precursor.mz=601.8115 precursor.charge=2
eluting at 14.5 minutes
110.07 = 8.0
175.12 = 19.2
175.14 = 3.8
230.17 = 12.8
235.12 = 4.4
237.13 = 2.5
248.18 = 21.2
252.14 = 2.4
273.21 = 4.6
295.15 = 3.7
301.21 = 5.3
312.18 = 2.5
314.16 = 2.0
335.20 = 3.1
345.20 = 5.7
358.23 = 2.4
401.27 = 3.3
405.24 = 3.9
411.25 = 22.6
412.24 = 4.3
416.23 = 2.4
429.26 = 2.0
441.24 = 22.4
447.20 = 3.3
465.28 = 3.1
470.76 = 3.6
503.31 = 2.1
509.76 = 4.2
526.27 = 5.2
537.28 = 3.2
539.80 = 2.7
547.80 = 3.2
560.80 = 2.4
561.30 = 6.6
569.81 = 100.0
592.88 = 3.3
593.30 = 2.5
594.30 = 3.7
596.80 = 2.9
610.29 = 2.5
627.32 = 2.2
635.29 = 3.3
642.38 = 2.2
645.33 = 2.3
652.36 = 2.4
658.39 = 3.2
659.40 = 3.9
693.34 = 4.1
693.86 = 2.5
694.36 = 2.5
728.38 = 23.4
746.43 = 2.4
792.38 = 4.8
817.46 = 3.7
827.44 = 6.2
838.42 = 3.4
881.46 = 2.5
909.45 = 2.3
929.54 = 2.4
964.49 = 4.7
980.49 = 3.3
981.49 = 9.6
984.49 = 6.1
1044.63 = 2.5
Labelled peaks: y1 = 175.12 | y2 = 312.18 | y3 = 411.25 | y4 = 526.27 | y5 = 627.32 | y5++ = 314.16 | b1 = 301.21 | b2 = 358.23 | b3 = 429.26 | b6 = 792.38 | y2-NH3 = 295.15 | y5-NH3 = 610.29 | y8-CH4SO = 838.42 | b6-CH4SO = 728.38 | b7-CH4SO = 827.44 | a1 = 273.21 | a3 = 401.27 | precursor-CH4SO++ = 569.81 | precursor-NH3++ = 593.30 | H immonium = 110.07 | intact tag = 230.17
Best hit: [TMT6plex]-AGAM[Oxidation]TDVHR
ID confidence: confident, 99%
Modifications: a TMT 6/10/11-plex tag on the N-terminus and oxidation on M4 | Calculated mass: 1201.6076 Da | Precursor error: +0.7 ppm | Cleavages seen: 8 of 8 | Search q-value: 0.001 | Source protein: Non-structural maintenance of chromosomes element 1 homolog (Nsmce1, Q9D720) | Species: Mus musculus | Measured neutral mass: 1201.608 Da | Stretches of unproven order: none

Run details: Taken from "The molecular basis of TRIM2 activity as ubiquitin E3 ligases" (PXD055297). Species in the dataset: Homo sapiens and Mus musculus. Digestion of the proteins employed trypsin. Fragmentation: HCD.